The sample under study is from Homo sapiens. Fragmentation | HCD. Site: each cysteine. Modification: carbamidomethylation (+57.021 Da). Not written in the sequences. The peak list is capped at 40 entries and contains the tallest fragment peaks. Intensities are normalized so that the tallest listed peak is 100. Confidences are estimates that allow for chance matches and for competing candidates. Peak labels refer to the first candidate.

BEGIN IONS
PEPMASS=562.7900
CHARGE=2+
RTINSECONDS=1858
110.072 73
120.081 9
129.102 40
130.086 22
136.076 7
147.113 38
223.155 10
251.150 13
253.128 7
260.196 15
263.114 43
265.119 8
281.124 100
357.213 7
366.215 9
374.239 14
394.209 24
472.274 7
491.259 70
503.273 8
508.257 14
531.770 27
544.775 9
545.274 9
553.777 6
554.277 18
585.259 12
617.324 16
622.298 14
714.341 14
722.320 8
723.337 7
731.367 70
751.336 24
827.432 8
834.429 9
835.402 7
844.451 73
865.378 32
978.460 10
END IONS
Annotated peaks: y1 +K 147.113; y2 +L 260.196; y3 +N 374.239; y5 +NE 617.324; y6 +N 731.367; y7 +L 844.451; y8++ +H 491.259; b2 +(+42.01)-TH 281.124; b3 +L 394.209; b5 +NN 622.298; b6 +E 751.336; b7 +N 865.378; b8 +L 978.460; y1-H2O 129.102; y1-NH3 130.086; y3-NH3 357.213; y6-NH3 714.341; y7-NH3 827.432; b2-H2O 263.114; a2 253.128; a3 366.215; a6 723.337; parent-H2O++ 553.777; parent-NH3++ 554.277; internal HL-CO 223.155; internal HL 251.150; immonium H 110.072
Candidate: (+42.01)-THLNNENLK - high
Intensity explained: 85%
Source protein: Cyclin-dependent kinase 5 activator 1 (CDK5R1, Q15078)
Organism: Homo sapiens
Observed mass: 1123.565 Da
Order not shown by the fragments: none